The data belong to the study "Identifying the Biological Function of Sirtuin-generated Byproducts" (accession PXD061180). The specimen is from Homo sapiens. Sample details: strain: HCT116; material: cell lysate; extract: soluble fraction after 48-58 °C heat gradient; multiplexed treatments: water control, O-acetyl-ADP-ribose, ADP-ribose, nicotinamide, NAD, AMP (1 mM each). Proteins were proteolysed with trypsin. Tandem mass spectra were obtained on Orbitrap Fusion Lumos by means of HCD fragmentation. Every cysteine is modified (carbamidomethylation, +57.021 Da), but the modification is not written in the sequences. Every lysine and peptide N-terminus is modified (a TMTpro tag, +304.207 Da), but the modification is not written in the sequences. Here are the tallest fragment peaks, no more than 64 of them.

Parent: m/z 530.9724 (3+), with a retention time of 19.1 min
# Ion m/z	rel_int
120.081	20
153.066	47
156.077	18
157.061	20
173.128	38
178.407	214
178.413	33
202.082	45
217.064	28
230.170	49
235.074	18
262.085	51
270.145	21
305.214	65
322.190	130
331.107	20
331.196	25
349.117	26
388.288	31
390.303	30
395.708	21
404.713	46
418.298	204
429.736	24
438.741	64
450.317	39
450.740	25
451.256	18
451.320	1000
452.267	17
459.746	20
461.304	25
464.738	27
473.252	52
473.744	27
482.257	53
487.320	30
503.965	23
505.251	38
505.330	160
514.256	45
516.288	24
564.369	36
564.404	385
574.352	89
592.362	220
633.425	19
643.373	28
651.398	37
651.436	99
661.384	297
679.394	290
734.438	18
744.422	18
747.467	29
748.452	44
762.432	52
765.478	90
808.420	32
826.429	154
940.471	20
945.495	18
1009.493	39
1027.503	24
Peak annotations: internal NS 202.082, internal SM(ox)-H2O 217.064, internal SM(ox) 235.074, internal M(ox)N 262.085, intact tag 305.214, internal SM(ox)N-H2O 331.107, internal SM(ox)N 349.117, a1+ 390.303, b1+ 418.298, y1+ 451.320, b2-H2O+ 487.320, b2+ 505.330, a3+ 564.369, y2+ 564.404, b3-H2O+ 574.352, b3+ 592.362, y3-H2O+ 633.425, a4+ 651.398, y3+ 651.436, b4-H2O+ 661.384, b4+ 679.394, y4-H2O+ 747.467, y4-NH3+ 748.452, b5-CH4SO+ 762.432, y4+ 765.478, b5-H2O+ 808.420, b5+ 826.429, b6+ 940.471, b7-H2O+ 1009.493, b7+ 1027.503
Sequence: LSSSM(ox)NSIK
Estimated confidence: almost certain, 99%
PTMs: oxidation on M5
Molecular formula: C55[13C]14H121N13[15N]4O22S
Precursor mass error: +0.6 ppm
Protein: ELKS/Rab6-interacting/CAST family member 1 (ERC1, Q8IUD2)
Residues: 179-187
Taxon: Homo sapiens
Neutral mass: 1589.895 Da
Stretches of unproven order: none